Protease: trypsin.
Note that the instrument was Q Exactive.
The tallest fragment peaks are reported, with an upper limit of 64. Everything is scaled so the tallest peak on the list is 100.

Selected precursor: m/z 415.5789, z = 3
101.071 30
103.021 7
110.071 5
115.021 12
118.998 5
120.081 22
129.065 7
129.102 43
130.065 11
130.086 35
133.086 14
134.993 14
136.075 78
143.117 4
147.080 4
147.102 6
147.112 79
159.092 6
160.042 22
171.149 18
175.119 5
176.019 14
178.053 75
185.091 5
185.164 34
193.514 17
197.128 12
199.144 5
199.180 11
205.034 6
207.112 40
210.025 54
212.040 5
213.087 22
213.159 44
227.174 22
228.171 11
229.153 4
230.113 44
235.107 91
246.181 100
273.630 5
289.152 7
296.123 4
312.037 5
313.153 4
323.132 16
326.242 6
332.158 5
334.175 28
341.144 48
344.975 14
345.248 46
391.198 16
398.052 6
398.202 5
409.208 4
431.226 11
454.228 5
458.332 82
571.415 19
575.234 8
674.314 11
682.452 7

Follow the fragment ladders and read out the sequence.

Precursor m/z 415.5789, charge 3+, neutral mass 1243.715 Da.

y series from the C-terminal end, starting value H2O + H+ (19.018):
y1 147.112: +128.094 = K
y2 246.181: +99.069 = V
y3 345.248: +99.067 = V
y4 458.332: +113.084 = L/I
y5 571.415: +113.083 = L/I
From the last y ion to the intact peptide (MH+): 673.31 = residues not identified by this step

The b series goes from the N-terminus, and its starting value is a proton (1.007):
b2 235.107: +234.100 = perhaps A + Y, or F + S, or H + P (order unknown)
b3 334.175: +99.068 = V
b4 431.226: +97.051 = P
b6 674.314: +243.088 = perhaps D + Q, or E + N, or G + W (order unknown)

From these steps alone: [234.100 Da]VP[243.088 Da]LLVVK. Any L could be I.

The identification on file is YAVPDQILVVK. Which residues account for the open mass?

Gap 234.100 -> YA (234.100)
Gap 243.088 -> DQ (243.086)
Total: 1243.718 Da calculated, 1243.715 Da from the precursor.

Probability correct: 0.99
Matched peaks: {"101.07": "Q immonium", "129.10": "y1-H2O", "130.09": "y1-NH3", "136.08": "Y immonium", "147.11": "y1", "171.15": "internal-VV-CO", "185.09": "internal-PD-CO", "185.16": "internal-LV-CO", "197.13": "internal-VP", "199.14": "internal-VV", "199.18": "internal-IL-CO", "207.11": "a2", "213.09": "internal-PD", "213.16": "internal-LV", "227.17": "internal-IL", "228.17": "y2-H2O", "229.15": "y2-NH3", "235.11": "b2", "246.18": "y2", "326.24": "internal-ILV", "334.18": "b3", "341.14": "internal-PDQ", "345.25": "y3", "431.23": "b4", "454.23": "internal-PDQI", "458.33": "y4", "571.42": "y5", "674.31": "b6", "682.45": "y6-NH3"}